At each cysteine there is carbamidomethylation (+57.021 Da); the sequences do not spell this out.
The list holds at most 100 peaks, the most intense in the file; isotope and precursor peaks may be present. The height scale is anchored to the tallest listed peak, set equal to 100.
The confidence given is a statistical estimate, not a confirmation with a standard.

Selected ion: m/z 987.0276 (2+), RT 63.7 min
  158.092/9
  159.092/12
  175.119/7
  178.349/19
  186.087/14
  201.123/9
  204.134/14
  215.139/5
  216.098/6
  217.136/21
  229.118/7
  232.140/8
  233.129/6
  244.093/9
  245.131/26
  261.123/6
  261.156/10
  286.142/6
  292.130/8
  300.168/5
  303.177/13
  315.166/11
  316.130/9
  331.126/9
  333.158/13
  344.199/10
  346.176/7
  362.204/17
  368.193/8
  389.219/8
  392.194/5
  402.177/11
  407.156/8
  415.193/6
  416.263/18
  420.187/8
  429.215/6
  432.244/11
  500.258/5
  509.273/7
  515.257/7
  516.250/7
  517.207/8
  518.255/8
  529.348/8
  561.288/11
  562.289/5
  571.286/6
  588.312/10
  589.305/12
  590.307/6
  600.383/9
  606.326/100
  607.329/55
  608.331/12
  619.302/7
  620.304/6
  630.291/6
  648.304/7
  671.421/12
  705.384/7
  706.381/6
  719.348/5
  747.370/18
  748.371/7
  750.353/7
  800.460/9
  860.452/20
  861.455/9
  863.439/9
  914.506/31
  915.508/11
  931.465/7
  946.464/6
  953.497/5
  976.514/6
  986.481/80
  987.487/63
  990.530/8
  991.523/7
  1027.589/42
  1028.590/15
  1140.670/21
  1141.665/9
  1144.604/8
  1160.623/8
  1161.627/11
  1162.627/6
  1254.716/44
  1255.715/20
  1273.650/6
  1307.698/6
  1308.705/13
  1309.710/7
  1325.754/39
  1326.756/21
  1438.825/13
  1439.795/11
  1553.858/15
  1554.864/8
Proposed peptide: GFSGADLANLLNEAAILAGR (firm)
PTMs: none | Calculated mass: 1972.0378 Da | Bond coverage: 16 of 19 | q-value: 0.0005 | Neutral mass: 1972.041 Da | Termini: one end was not made by the enzyme | Residues the ladder does not order: G1-S3, G4-A5
Fragment ions:
158.09,y(1)-NH3
175.12,y(1)
216.10,int. SGA
232.14,y(2)
244.09,int. GAD
292.13,b(3)
303.18,y(3)
331.13,int. SGAD
392.19,a(5)
402.18,b(5)-H2O
416.26,y(4)
420.19,b(5)
517.21,b(6)-H2O
529.35,y(5)
600.38,y(6)
620.30,a(7)
630.29,b(7)-H2O
648.30,b(7)
671.42,y(7)
800.46,y(8)
914.51,y(9)
915.51,y(9) isotope
946.46,b(10)
1027.59,y(10)
1028.59,y(10) isotope
1140.67,y(11)
1141.67,y(11) isotope
1254.72,y(12)
1255.72,y(12) isotope
1325.75,y(13)
1326.76,y(13) isotope
1438.83,y(14)
1553.86,y(15)
1554.86,y(15) isotope

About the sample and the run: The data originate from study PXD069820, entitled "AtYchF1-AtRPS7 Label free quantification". The sample derives from Arabidopsis thaliana. Experimental condition: material: whole seedlings; time: 11 days old. Enzyme used for proteolysis: trypsin. The measurements used Orbitrap Fusion Lumos as the mass spectrometer and HCD for fragmentation.